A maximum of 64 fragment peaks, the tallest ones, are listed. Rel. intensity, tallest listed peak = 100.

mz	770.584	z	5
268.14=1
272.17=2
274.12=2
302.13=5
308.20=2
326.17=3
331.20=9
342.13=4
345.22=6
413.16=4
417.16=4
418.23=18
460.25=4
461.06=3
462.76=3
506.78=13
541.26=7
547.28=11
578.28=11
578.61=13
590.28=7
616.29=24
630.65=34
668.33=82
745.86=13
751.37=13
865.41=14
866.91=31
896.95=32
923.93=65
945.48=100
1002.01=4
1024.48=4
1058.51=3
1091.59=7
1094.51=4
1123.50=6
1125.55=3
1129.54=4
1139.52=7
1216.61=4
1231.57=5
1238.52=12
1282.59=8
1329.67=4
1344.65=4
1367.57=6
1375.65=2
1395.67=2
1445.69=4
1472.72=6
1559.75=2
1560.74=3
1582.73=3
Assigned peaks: 308.20 [int LPP]; 331.20 [y3]; 418.23 [y4]; 578.28 [b14 3+]; 578.61 [b14 3+ 13C]; 590.28 [y6]; 616.29 [y11 2+]; 630.65 [y17 3+]; 745.86 [b12 2+]; 866.91 [b14 2+]; 896.95 [y16 2+]; 923.93 [b15 2+]; 945.48 [y17 2+]; 1002.01 [y18 2+]; 1024.48 [b8]; 1094.51 [y10]; 1125.55 [b19-NH3 2+]; 1139.52 [b9]; 1231.57 [y11]; 1344.65 [y12]; 1445.69 [y13]
Best candidate: DLHRYPNQDHLTNQNLPPIHTLHQQTFGDSPSK
Probability: 0.90
PTMs: none | Theoretical neutral mass: 3847.8779 Da | Cleavages seen: 14 of 32 | Protein match: Methylcytosine dioxygenase TET2 (Tet2, Q4JK59) | Location: 1584-1616 | Measured neutral mass: 3847.884 Da

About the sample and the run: The sample was obtained from Mus musculus. The sample: material: nuclear extract; extract: GFP-trap immunoprecipitate. Protease used: trypsin. These are HCD spectra acquired on Q Exactive HF-X.